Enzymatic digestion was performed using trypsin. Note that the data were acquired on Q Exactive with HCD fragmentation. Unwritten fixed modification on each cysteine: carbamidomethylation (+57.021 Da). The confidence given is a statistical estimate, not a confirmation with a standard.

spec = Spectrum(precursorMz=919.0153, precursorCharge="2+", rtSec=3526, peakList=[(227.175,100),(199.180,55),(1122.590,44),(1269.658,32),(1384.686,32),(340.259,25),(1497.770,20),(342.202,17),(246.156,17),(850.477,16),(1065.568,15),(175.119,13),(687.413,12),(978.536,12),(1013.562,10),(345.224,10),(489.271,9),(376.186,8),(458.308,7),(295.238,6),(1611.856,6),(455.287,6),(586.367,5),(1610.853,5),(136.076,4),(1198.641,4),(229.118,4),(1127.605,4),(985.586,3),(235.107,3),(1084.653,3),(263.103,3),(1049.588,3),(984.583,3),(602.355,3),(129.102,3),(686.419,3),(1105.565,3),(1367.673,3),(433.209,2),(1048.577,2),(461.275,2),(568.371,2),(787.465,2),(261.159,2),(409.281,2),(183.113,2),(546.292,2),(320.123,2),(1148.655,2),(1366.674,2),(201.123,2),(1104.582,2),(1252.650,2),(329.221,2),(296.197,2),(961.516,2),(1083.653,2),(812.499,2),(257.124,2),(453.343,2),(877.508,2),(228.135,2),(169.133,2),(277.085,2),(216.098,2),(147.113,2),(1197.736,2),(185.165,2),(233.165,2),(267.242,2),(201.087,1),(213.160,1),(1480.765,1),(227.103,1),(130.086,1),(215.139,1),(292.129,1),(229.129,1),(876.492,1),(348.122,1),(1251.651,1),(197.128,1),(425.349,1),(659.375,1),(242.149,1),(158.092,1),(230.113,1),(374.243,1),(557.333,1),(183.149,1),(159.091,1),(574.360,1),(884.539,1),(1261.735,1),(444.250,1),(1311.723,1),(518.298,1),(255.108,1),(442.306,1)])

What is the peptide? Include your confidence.
ILILDFGSQYTQLVAR
P(correct): 0.99

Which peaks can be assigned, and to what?
- y1, 175.119
- y2, 246.156
- y3, 345.224
- y4, 458.308
- y5, 586.367
- y6, 687.413
- y7, 850.477
- y8, 978.536
- y9, 1065.568
- y10, 1122.590
- y11, 1269.658
- y12, 1384.686
- y13, 1497.770
- y14, 1610.853
- b2, 227.175
- b3, 340.259
- b4, 453.343
- b5, 568.371
- b11, 1251.651
- y1-NH3, 158.092
- y2-NH3, 229.129
- y8-NH3, 961.516
- y10-H2O, 1104.582
- y10-NH3, 1105.565
- y12-H2O, 1366.674
- a2, 199.180
- a4, 425.349
- internal LV-CO, 185.165
- internal LD-CO, 201.123
- internal LV, 213.160
- internal SQ, 216.098
- internal LD, 229.118
- internal TQ, 230.113
- internal DF-CO, 235.107
- internal QL, 242.149
- internal DF, 263.103
- internal QY, 292.129
- internal DFG, 320.123
- internal ILD, 342.202
- internal LDF, 376.186
- internal LDFG, 433.209
- internal LILD, 455.287
- internal ILDF, 489.271
- Imm-Y, 136.076
- b11 13C, 1252.650
- y12-H2O 13C, 1367.673
- y14 13C, 1611.856